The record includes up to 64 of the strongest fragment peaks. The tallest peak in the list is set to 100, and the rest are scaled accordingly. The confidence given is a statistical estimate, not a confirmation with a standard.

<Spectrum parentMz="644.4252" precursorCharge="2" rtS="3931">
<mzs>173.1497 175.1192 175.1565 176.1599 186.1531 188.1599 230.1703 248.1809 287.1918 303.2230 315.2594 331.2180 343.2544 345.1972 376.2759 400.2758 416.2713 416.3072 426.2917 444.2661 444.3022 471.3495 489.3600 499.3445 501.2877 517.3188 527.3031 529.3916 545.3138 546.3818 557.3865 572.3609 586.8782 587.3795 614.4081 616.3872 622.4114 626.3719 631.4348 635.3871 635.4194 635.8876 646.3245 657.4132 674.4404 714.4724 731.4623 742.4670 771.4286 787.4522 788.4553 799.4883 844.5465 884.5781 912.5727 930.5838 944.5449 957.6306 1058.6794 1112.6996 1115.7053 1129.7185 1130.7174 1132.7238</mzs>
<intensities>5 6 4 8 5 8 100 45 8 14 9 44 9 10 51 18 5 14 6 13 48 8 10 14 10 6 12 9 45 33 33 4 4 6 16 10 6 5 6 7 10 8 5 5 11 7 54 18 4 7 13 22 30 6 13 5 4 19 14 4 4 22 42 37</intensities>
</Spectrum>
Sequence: [TMT6plex]-TLLGQGIK[TMT6plex] (99%)
PTMs: a TMT 6/10/11-plex tag on the N-terminus and a TMT 6/10/11-plex tag on K8
Elemental formula: C53[13C]8H108N12[15N]2O15
Precursor mass error: +2.4 ppm
Share of listed intensity explained: 56%
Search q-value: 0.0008
Protein match: AT07420p (Dmel\CG14480, Q7JWU9)
Protein positions: 143-150
Residues whose order the peaks leave open: none
Assignments: 230.1703 [whole tag], 303.2230 [a_1], 331.2180 [b_1], 376.2759 [y_1], 416.3072 [a_2], 426.2917 [b_2-H2O], 444.3022 [b_2], 471.3495 [y_2-H2O], 489.3600 [y_2], 529.3916 [a_3], 546.3818 [y_3], 557.3865 [b_3], 614.4081 [b_4], 635.4194 [p-H2O++], 657.4132 [y_4-NH3], 674.4404 [y_4], 714.4724 [a_5], 731.4623 [y_5], 742.4670 [b_5], 799.4883 [b_6], 844.5465 [y_6], 884.5781 [a_7], 912.5727 [b_7], 957.6306 [y_7]

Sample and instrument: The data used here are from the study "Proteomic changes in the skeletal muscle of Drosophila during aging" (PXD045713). Species: Drosophila melanogaster. Digestion of the proteins employed trypsin. The instrument in this experiment was Orbitrap Fusion; ions were fragmented by HCD.